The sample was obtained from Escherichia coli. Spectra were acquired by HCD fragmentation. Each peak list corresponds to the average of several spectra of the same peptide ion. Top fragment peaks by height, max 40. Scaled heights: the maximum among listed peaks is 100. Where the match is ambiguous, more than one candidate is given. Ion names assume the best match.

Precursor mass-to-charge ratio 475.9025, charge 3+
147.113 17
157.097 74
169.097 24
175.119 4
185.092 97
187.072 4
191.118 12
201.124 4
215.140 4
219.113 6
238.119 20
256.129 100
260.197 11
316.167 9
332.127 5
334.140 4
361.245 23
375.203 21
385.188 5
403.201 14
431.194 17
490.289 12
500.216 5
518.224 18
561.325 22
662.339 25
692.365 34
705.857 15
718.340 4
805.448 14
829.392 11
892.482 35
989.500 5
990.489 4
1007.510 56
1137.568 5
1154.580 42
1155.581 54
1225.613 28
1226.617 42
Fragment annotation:
147.113	y1
157.097	a2
169.097	internal PA
185.092	b2
191.118	internal AF-CO
201.124	internal SI
215.140	internal TL
219.113	internal AF
238.119	b3-H2O
256.129	b3
260.197	y2
316.167	internal PAF
334.140	internal AFD
361.245	y3
375.203	a4
385.188	b4-H2O
403.201	b4
431.194	internal PAFD
490.289	y4
500.216	b5-H2O
518.224	b5
561.325	y5
718.340	b7
What it could be:
  SPAFDSIM[+15.9949]AETLK | 99%
Mods: oxidation on M8 | Theoretical neutral mass: 1424.6857 Da | Cleavages seen: 10 of 12 | Order not fixed by the main ion series: S1-P2, S6-I7